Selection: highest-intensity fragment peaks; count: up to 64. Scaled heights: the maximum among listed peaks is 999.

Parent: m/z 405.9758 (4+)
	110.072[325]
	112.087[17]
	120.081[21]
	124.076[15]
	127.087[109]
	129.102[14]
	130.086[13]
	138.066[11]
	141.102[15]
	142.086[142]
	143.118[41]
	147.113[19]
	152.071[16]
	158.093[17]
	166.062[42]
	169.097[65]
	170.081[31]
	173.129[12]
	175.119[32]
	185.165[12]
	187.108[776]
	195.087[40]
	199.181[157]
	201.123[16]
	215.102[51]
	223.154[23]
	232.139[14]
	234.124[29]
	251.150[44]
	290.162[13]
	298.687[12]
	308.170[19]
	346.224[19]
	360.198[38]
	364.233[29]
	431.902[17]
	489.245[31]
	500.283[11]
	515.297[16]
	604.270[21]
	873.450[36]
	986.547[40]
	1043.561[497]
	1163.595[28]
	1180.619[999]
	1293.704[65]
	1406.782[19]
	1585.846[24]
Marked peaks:
y10	1180.619
a2	187.108
y9	1043.561
immonium H	110.072
y11	1293.704
b2	215.102
int(IH)	251.150
y8	986.547
int(HG)	195.087
y3	360.198
y7	873.450
y1	175.119
y4	489.245
int(LIH)	364.233
y10-NH3	1163.595
int(IH-CO)	223.154
y5	604.270
int(IHG)	308.170
y12	1406.782
y1-NH3	158.093
y11³⁺	431.902
immonium R-NH3	112.087
y2	232.139
Proposed sequence: DVLIHGLIRDEQGR (very strong, 99%)
Mods: none
Theoretical neutral mass: 1619.8744 Da
Error: -0.2 ppm
Matched intensity: 78%
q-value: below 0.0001
Species: Bacillus subtilis

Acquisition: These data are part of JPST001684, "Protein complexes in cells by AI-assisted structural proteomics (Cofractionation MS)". Sampled organism(s): Bacillus subtilis subsp. subtilis str. 168. The proteins had been digested by trypsin. Tandem mass spectra were obtained on Q Exactive.